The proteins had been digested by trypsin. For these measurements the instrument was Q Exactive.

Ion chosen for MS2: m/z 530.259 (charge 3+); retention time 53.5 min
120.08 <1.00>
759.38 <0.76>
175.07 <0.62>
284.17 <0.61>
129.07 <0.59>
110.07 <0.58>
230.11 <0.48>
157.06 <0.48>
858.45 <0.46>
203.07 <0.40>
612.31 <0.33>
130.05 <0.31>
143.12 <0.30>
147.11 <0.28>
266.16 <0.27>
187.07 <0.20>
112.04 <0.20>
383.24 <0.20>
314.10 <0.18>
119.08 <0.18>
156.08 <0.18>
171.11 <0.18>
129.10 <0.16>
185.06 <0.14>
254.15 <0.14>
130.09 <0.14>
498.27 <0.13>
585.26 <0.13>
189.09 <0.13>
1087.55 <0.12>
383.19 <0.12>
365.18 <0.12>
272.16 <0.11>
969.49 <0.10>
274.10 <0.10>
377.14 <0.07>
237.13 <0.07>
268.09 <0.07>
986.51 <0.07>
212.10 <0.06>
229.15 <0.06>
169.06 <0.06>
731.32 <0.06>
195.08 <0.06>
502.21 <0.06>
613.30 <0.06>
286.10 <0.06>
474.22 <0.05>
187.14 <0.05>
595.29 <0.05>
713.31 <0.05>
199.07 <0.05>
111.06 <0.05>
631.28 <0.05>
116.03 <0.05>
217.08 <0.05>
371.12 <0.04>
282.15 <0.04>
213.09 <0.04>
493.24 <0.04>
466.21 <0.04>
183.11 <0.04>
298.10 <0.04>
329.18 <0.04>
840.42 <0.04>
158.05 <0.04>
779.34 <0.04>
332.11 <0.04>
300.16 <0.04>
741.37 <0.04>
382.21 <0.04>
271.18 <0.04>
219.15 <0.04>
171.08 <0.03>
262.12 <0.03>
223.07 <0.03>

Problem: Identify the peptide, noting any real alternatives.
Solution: N(+0.98)SEGLTQVFNDVHK
Confidence in the match: confident

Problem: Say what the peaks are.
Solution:
- y_1 +K, 147.11
- y_2 +H, 284.17
- y_3 +V, 383.24
- y_4 +D, 498.27
- y_5 +N, 612.31
- y_6 +F, 759.38
- y_7 +V, 858.45
- y_8 +Q, 986.51
- y_9 +T, 1087.55
- b_2 +N(+0.98)S, 203.07
- b_3 +E, 332.11
- b_5 +GL, 502.21
- b_7 +TQ, 731.32
- y_1-H2O, 129.10
- y_1-NH3, 130.09
- y_2-H2O, 266.16
- y_5-NH3, 595.29
- y_6-H2O, 741.37
- y_8-NH3, 969.49
- b_2-H2O, 185.06
- b_3-H2O, 314.10
- b_4-H2O, 371.12
- b_7-H2O, 713.31
- a_2, 175.07
- a_5, 474.22
- internal-GL-CO, 143.12
- internal-EG-H2O, 169.06
- internal-GL, 171.11
- internal-EG, 187.07
- internal-SE-CO, 189.09
- internal-SE-H2O, 199.07
- internal-TQ-H2O, 212.10
- internal-SE, 217.08
- internal-TQ, 230.11
- internal-VH, 237.13
- internal-GLT-H2O, 254.15
- internal-FN, 262.12
- internal-GLT, 272.16
- internal-SEG, 274.10
- internal-EGL-H2O, 282.15
- internal-EGL, 300.16
- internal-TQV, 329.18
- internal-FND, 377.14
- internal-NDVH, 466.21
- Imm-H, 110.07
- Imm-F, 120.08

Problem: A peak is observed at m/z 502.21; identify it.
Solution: m/z 502.21 is labelled b_5, which refers to the first 5 residues (NSEGL), charge 1+.